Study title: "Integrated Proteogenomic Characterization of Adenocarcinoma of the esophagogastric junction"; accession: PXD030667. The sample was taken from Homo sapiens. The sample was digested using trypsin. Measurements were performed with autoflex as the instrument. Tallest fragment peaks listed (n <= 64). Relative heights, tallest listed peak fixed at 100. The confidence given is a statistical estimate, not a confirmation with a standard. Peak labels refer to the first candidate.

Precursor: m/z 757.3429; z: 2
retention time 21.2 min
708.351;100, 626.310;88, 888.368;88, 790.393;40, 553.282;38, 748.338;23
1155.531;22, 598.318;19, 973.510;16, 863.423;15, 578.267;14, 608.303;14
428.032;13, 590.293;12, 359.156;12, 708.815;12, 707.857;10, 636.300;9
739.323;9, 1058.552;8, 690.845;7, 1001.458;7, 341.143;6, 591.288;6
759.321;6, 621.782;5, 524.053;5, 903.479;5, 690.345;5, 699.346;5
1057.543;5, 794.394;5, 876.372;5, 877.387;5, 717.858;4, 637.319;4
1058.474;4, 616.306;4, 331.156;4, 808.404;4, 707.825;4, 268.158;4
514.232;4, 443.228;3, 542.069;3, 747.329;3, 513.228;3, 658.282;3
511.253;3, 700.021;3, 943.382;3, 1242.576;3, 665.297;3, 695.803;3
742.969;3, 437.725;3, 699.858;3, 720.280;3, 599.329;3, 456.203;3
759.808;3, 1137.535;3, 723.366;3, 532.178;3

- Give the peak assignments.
  - 553.28: y5
- 720.28: y6
- 888.37: y8
- 1001.46: y9
- 1155.53: y11
- 578.27: y11²⁺
- 1242.58: y12
- 621.78: y12²⁺
- 665.30: y13²⁺
- 708.82: y14²⁺
- 359.16: b4
- 456.20: b5
- 513.23: b6
- 626.31: b7
- 723.37: b8
- 794.39: b9
- 790.39: y8-H3PO4
- 903.48: y9-H3PO4
- 1057.54: y11-H3PO4
- 616.31: y13-H3PO4²⁺
- 341.14: b4-H2O
- 608.30: b7-H2O
- 863.42: b10-H3PO4
- 943.38: b10-H2O
- 598.32: a7
- 708.35: prec-H3PO4²⁺
- 748.34: prec-H2O²⁺

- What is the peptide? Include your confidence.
  PSSSPGIPAS(+79.97)PGSHR (confident, 99%)

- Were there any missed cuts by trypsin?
  Zero.

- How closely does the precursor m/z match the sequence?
  Error in ppm: -0.6 (calculated m/z 757.3434).

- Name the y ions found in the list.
  y5, y6, y8, y9, y11, y12, y13 and y14.